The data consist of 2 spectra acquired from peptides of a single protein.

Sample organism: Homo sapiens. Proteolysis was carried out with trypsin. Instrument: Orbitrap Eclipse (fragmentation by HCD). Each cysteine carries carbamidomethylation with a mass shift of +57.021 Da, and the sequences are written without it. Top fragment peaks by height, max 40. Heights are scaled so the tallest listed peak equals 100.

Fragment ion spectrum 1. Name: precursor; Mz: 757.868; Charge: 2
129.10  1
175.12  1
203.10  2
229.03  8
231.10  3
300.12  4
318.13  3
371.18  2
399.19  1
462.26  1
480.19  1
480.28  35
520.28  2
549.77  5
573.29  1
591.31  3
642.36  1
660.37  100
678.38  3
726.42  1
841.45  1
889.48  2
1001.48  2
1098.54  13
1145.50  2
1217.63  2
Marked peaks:
- y(1), 175.12
- y(6), 726.42
- y(7), 841.45
- y(8), 1001.48
- y(9), 1098.54
- y(9) 2+, 549.77
- b(2), 231.10
- b(3), 318.13
- b(3)-H2O, 300.12
- b(4)-H2O, 399.19
- a(2), 203.10
Likeliest peptide: TESVPCDINNPLR - very strong

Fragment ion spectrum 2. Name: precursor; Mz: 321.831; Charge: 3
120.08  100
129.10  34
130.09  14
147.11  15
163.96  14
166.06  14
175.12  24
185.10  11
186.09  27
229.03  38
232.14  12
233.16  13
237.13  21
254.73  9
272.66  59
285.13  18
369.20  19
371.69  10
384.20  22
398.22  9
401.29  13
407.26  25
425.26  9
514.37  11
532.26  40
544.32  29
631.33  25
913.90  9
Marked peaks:
- y(1), 175.12
- y(2), 232.14
- y(3), 369.20
- y(3) 2+, 185.10
- y(4), 532.26
- y(5), 631.33
- y(6)-NH3 2+, 371.69
- imm F, 120.08
Likeliest peptide: FGQVYHGR - very strong

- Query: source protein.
  Kinase suppressor of Ras 2 (KSR2, Q6VAB6).

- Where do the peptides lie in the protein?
  TESVPCDINNPLR (472-484), FGQVYHGR (677-684).

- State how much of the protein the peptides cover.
  Residue count: 21 covered of 950 total (2%).